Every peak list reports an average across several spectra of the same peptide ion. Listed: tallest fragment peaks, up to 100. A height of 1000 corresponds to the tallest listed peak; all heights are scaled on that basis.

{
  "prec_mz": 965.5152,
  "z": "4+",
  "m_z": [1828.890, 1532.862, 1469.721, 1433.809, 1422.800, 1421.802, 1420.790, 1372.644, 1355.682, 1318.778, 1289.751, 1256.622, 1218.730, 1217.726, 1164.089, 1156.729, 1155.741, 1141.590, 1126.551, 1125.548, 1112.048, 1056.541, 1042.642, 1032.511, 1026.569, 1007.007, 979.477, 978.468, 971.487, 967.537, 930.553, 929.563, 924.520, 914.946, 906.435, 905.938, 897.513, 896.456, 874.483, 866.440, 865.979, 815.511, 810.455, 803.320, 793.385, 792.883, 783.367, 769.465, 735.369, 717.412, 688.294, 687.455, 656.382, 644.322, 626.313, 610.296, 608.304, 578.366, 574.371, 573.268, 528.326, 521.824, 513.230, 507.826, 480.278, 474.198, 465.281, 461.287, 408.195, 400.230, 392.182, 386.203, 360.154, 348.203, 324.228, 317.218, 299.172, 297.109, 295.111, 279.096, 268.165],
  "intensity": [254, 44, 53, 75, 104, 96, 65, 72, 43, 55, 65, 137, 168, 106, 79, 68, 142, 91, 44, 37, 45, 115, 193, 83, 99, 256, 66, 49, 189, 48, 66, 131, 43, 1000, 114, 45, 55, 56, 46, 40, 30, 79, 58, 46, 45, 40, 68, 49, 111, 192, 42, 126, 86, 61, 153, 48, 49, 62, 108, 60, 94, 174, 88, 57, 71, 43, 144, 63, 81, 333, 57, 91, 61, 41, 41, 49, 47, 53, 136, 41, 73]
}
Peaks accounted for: 914.946 y15^2+, 400.230 y3, 1007.007 y17^2+, 1828.890 y15, 1042.642 b9, 717.412 b12^2+, 971.487 y16^2+, 521.824 b9^2+, 465.281 b8^2+, 1155.741 b10, 1256.622 y10, 929.563 b8, 687.455 b6, 1056.541 y18^2+, 906.435 y15-NH3^2+, 735.369 y12^2+, 574.371 b5, 1026.569 y8, 528.326 y4, 1141.590 y9, 386.203 internal SQVA, 656.382 y5, 815.511 b7, 1164.089 y20^2+, 1433.809 b12, 1156.729 b10 isotope, 930.553 b8 isotope, 461.287 b4, 578.366 b10^2+, 360.154 internal PFD, 573.268 internal PFDNV, 810.455 b14^2+, 392.182 internal LYD, 897.513 y7, 1318.778 b11, 1469.721 y12, 769.465 y6, 610.296 y15^3+, 299.172 internal QVA, 874.483 b15^2+, 905.938 y15-H2O^2+, 793.385 y13^2+ isotope, 1112.048 y19-NH3^2+, 1532.862 b13, 1355.682 y11, 474.198 internal PFDN, 688.294 internal PFDNVD, 348.203 b3, 279.096 internal YD, 792.883 y13^2+, 865.979 b15-NH3^2+
Possible peptides:
* PLHLLIQNLLYDVSQVAIPFDNVDDEQIQKPQR, 99%
Elemental formula: C174H276N46O53; Monoisotopic mass: 3858.0316 Da; Intensity explained: 73%; Protein: Magnesium-transporting ATPase, P-type 1 (mgtA, P0ABB8); Location: 727-759; Order not shown by the fragments: P1-H3, P19-F20, P31-R33

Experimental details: This one is from Escherichia coli. The data were collected using HCD fragmentation.